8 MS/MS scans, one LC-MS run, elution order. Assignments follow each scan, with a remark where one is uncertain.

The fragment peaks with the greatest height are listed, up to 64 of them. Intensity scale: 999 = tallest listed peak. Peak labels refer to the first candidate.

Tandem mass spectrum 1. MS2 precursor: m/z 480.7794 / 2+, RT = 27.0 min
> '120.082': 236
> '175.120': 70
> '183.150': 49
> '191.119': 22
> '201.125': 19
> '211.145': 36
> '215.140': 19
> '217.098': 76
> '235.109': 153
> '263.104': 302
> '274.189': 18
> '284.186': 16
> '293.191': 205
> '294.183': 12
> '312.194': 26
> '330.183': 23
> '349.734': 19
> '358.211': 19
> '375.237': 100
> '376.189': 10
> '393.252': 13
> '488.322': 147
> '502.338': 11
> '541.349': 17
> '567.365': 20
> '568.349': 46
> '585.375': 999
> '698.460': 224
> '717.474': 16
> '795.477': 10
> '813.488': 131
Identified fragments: 175.120: y1 +R, 274.189: y2 +V, 375.237: y3 +T, 488.322: y4 +L, 585.375: y5 +P, 293.191: y5 2+, 698.460: y6 +L, 349.734: y6 2+, 813.488: y7 +D, 263.104: b2 +FD, 376.189: b3 +L, 358.211: y3-NH3, 567.365: y5-H2O, 568.349: y5-NH3, 284.186: y5-H2O 2+, 795.477: y7-H2O, 235.109: a2, 183.150: internal LP-CO, 201.125: internal TV, 211.145: internal LP, 215.140: internal LT, 294.183: internal PLT-H2O, 312.194: internal PLT, 120.082: Imm-F
Top candidate: FDLPLTVR, secure

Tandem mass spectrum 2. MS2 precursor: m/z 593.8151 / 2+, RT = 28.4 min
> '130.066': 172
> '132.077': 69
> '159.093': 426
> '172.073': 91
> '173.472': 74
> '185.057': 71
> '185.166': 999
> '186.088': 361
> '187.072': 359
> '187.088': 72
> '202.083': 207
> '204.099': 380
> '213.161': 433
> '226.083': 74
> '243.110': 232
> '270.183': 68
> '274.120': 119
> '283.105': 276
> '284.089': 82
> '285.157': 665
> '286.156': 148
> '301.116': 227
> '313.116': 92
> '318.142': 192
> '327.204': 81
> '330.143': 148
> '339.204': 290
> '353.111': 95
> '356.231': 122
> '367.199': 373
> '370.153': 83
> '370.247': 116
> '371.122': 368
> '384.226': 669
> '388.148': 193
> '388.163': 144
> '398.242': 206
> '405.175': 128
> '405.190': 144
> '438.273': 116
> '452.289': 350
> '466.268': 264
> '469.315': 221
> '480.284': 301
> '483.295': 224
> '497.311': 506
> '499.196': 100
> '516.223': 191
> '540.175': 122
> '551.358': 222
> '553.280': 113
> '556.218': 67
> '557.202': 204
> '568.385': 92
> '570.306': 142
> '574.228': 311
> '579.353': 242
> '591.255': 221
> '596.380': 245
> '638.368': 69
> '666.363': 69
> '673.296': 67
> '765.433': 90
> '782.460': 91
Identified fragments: 204.099: y2 +QG, 318.142: y3 +N, 405.175: y4 +S, 591.255: y5 +W, 213.161: b2 +VI, 270.183: b3 +G, 384.226: b4 +N, 497.311: b5 +L, 596.380: b6 +V, 782.460: b7 +W, 186.088: y2-H2O, 187.072: y2-NH3, 301.116: y3-NH3, 388.148: y4-NH3, 574.228: y5-NH3, 673.296: y6-NH3, 367.199: b4-NH3, 480.284: b5-NH3, 579.353: b6-NH3, 765.433: b7-NH3, 185.166: a2, 356.231: a4, 469.315: a5, 568.385: a6, 172.073: internal GN, 202.083: internal SN, 243.110: internal NQ, 274.120: internal WS, 285.157: internal IGN, 286.156: internal VW, 327.204: internal NLV, 330.143: internal SNQ, 370.153: internal WSN-H2O, 388.163: internal WSN, 398.242: internal IGNL, 516.223: internal WSNQ, 159.093: Imm-W
Top candidate: VIGNLVWSNQG, secure

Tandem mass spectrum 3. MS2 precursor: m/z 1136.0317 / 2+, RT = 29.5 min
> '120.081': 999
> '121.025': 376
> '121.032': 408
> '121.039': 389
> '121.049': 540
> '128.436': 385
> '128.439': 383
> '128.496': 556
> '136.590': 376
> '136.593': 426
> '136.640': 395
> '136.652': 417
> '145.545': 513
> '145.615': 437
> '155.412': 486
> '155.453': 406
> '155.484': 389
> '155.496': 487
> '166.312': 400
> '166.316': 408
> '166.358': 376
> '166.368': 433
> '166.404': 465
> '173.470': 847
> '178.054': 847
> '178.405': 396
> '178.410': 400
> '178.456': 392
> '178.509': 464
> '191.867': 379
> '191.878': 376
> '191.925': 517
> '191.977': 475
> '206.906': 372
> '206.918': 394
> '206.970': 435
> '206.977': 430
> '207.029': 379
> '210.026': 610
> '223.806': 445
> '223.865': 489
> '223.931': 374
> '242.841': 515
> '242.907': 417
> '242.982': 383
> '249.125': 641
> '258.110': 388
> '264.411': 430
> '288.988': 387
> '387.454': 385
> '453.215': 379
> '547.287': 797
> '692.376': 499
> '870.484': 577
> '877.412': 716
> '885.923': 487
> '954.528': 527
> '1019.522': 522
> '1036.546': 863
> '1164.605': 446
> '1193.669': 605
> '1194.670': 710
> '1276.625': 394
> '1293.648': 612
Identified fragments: 692.376: b6, 1036.546: b10, 1164.605: b11 +Q, 1293.648: b12 +E, 885.923: b16 2+, 1019.522: b10-NH3, 1276.625: b12-NH3, 877.412: b16-NH3 2+, 120.081: Imm-F
Top candidate: QIIEHASSGIQEYEQGFFTS, favoured

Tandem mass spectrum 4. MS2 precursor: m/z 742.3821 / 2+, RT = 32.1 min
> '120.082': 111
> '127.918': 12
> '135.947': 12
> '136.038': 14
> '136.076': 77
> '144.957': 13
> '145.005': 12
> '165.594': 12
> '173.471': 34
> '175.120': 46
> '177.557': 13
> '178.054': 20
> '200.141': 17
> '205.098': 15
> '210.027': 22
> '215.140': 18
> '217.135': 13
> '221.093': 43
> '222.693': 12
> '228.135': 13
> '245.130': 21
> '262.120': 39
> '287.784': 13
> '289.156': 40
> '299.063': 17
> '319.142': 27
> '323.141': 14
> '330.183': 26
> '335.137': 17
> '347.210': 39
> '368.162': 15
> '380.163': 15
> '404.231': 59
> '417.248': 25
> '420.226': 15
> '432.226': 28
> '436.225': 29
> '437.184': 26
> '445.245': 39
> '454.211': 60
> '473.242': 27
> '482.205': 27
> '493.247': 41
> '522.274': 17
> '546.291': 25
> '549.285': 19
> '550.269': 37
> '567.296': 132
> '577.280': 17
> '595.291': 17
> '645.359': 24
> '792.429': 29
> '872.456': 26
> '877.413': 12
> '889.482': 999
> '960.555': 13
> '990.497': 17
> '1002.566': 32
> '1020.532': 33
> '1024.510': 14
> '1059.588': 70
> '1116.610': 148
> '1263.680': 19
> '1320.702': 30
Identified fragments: 175.120: y1 +R, 417.248: y3 +IE, 546.291: y4 +E, 645.359: y5 +V, 792.429: y6 +F, 889.482: y7 +P, 445.245: y7 2+, 1002.566: y8 +I, 1059.588: y9 +G, 1116.610: y10 +G, 1263.680: y11 +F, 1320.702: y12 +G, 221.093: b2 +YG, 368.162: b3 +F, 482.205: b5 +GG, 595.291: b6 +I, 872.456: y7-NH3, 577.280: b6-H2O, 454.211: a5, 567.296: a6, 205.098: internal GF, 217.135: internal PF-CO, 228.135: internal GGI, 245.130: internal PF, 262.120: internal GFG, 319.142: internal GFGG, 473.242: internal PFVE, 120.082: Imm-F, 136.076: Imm-Y
Top candidate: YGFGGIPFVEIER, secure

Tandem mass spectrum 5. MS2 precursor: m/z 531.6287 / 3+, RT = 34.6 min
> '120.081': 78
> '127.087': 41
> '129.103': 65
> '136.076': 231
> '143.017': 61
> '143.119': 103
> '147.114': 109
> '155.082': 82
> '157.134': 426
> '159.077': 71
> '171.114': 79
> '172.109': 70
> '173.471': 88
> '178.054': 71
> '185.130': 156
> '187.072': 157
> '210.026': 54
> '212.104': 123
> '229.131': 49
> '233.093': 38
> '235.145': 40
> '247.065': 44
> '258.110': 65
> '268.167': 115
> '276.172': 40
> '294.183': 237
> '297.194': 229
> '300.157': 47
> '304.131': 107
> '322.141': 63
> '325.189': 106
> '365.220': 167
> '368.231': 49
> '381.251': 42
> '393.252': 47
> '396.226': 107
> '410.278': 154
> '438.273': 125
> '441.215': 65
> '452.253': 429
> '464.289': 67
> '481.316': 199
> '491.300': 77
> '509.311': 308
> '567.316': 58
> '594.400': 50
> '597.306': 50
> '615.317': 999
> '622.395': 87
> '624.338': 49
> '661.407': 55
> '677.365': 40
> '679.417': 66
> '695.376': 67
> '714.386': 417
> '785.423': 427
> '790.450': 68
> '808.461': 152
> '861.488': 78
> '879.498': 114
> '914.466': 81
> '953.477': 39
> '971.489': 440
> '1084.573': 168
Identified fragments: 147.114: y1 +K, 294.183: y2 +F, 365.220: y3 +A, 452.253: y4 +S, 615.317: y5 +Y, 714.386: y6 +V, 785.423: y7 +A, 914.466: y8 +E, 971.489: y9 +G, 1084.573: y10 +L, 185.130: b2 +AL, 396.226: b5 +GPG, 509.311: b6 +L, 622.395: b7 +L, 679.417: b8 +G, 808.461: b9 +E, 879.498: b10 +A, 129.103: y1-H2O, 276.172: y2-H2O, 597.306: y5-H2O, 953.477: y9-H2O, 491.300: b6-H2O, 661.407: b8-H2O, 790.450: b9-H2O, 861.488: b10-H2O, 157.134: a2, 368.231: a5, 481.316: a6, 594.400: a7, 127.087: internal GP-CO, 143.119: internal LG-CO, 155.082: internal GP, 159.077: internal SA, 171.114: internal LG, 187.072: internal GE, 212.104: internal GPG, 258.110: internal GEA, 268.167: internal LGP, 300.157: internal LGE, 304.131: internal YSA-H2O, 322.141: internal YSA, 325.189: internal LGPG, 381.251: internal PGLL, 438.273: internal PGLLG, 567.316: internal PGLLGE, 120.081: Imm-F, 136.076: Imm-Y
Top candidate: ALGPGLLGEAVYSAFK, secure

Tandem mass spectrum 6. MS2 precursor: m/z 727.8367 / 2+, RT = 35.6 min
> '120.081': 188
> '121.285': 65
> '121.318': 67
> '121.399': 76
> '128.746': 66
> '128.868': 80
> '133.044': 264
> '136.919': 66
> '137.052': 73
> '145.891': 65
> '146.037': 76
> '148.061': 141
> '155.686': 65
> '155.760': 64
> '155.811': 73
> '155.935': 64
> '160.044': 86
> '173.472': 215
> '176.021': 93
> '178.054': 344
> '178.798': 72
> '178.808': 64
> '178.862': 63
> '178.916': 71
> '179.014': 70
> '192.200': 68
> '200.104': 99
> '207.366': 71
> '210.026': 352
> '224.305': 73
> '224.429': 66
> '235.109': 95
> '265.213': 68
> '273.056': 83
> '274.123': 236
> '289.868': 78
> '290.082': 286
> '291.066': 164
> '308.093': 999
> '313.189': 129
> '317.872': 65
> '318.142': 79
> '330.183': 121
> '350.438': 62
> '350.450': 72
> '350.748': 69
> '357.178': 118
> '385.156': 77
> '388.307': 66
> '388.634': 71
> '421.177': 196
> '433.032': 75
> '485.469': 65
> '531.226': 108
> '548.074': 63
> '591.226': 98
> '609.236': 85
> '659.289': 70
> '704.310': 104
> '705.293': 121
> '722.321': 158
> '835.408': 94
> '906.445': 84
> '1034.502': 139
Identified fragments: 148.061: y1 +E, 308.093: y2 +C(cam), 421.177: y3 +L, 722.321: b6, 835.408: b7 +L, 906.445: b8 +A, 1034.502: b9 +Q, 290.082: y2-H2O, 531.226: y4-H2O, 330.183: b3-H2O, 704.310: b6-H2O, 705.293: b6-NH3, 313.189: internal LAQ, 357.178: internal NEL, 120.081: Imm-F, 133.044: Imm-C(cam)
Top candidate: ISFMNELAQLC(cam)E, secure

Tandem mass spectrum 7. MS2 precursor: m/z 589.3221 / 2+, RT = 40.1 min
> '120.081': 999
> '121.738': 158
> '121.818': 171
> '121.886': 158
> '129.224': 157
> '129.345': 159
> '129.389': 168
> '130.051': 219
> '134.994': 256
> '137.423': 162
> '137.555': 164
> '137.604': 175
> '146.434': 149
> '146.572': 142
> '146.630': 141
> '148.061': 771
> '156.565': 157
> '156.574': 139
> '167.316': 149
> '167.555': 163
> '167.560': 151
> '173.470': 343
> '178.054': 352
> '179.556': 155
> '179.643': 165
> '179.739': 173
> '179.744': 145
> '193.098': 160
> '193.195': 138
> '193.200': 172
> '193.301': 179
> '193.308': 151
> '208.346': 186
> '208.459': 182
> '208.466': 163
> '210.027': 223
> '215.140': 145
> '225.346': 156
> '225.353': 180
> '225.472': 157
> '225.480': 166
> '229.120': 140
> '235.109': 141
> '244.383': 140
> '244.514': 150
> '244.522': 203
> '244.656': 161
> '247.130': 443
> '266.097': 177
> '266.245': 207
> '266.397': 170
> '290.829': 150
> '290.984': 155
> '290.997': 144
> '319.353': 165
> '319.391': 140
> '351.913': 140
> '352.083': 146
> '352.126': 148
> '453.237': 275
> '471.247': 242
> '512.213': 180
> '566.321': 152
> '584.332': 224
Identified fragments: 148.061: y1 +E, 247.130: y2 +V, 471.247: b4, 584.332: b5 +I, 130.051: y1-H2O, 229.120: y2-H2O, 453.237: b4-H2O, 566.321: b5-H2O, 215.140: a2, 120.081: Imm-F
Top candidate: ELIDIISFVE, favoured

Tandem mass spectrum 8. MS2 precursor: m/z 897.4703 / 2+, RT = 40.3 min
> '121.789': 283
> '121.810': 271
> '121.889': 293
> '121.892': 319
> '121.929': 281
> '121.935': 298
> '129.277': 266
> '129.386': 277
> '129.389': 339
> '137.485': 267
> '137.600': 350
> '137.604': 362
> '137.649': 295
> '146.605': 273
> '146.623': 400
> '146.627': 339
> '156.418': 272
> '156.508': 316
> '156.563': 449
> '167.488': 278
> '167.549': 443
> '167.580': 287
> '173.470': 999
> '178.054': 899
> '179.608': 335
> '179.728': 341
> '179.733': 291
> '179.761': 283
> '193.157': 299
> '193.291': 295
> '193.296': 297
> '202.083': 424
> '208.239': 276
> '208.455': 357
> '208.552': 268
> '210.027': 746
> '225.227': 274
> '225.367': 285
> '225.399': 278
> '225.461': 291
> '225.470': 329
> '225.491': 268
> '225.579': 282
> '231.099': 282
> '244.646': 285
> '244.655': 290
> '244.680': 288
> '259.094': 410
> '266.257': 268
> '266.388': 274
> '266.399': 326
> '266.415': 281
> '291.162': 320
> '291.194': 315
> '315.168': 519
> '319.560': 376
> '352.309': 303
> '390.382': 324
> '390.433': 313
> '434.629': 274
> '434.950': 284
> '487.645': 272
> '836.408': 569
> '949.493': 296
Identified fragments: 836.408: y7, 949.493: y8 +L, 202.083: b2 +SN, 315.168: b3 +L, 259.094: y2-H2O
Top candidate: SNLVNFGILPLTFTEE, uncertain

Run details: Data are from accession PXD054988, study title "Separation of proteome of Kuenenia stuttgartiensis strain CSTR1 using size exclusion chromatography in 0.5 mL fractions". The analysed material came from Candidatus Kuenenia stuttgartensis. The sample: run type: fraction series; strain: CSTR1; material: cell extract; extract: size exclusion fraction F3 (0.5 mL); fraction: F3. Digestion enzyme: trypsin. Instrument: Orbitrap Fusion (fragmentation by HCD).